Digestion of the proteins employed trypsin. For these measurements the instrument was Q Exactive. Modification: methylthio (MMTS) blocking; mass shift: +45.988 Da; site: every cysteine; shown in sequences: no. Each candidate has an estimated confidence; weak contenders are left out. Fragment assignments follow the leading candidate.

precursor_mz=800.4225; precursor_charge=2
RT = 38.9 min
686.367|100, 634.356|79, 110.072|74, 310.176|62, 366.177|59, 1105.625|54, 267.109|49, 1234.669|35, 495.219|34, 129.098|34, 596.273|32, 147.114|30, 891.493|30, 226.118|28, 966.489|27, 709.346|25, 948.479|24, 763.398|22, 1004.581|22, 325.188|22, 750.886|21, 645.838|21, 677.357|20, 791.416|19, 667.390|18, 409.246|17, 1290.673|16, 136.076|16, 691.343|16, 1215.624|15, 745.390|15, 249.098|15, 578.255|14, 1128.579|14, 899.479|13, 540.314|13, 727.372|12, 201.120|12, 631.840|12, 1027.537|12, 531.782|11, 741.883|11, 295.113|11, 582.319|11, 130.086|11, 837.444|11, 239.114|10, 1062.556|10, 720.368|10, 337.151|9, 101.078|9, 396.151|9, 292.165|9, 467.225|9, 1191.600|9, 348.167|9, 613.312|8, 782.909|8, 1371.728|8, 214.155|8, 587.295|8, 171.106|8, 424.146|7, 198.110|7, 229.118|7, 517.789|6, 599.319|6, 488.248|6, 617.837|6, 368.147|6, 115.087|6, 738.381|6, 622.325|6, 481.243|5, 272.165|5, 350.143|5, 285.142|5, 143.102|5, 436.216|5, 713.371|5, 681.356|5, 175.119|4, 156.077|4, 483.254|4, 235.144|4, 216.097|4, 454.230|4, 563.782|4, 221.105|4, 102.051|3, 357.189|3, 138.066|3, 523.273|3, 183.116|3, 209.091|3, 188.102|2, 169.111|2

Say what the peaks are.
ion	m/z
y1	147.114
y2	310.176
y3	409.246
y5	634.356
y6	763.398
y7	891.493
y8	1004.581
y9	1105.625
y10	1234.669
y10++	617.837
y11	1371.728
y11++	686.367
y12++	750.886
b2	229.118
b3	366.177
b4	495.219
b5	596.273
b6	709.346
b7	837.444
b8	966.489
b10	1191.600
b11	1290.673
b11++	645.838
b12++	727.372
y1-NH3	130.086
y2-H2O	292.165
y6-H2O	745.390
y11-H2O++	677.357
y12-H2O++	741.883
b3-H2O	348.167
b5-H2O	578.255
b6-H2O	691.343
b8-H2O	948.479
b9-H2O++	523.273
b10-H2O++	587.295
a2	201.120
a4	467.225
a6	681.356
parent-H2O++	791.416
int PQ	226.118
int EH-CO	239.114
int EH-H2O	249.098
int EH	267.109
int PQV	325.188
int EHE	396.151
int EPQV	454.230
int HETL	481.243
int KEPQ	483.254
int PQVY	488.248
immonium H	110.072
immonium Y	136.076

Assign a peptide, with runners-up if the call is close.
VEHETLKEPQVYK
Conf.: confident

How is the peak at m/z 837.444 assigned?
m/z: 837.444 | Ion: b7 | Description: the first 7 residues (VEHETLK), charge 1+

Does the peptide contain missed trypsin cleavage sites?
1 left uncut: after K7.

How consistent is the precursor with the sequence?
A theoretical m/z of 800.4225 puts the error at 0.0 ppm.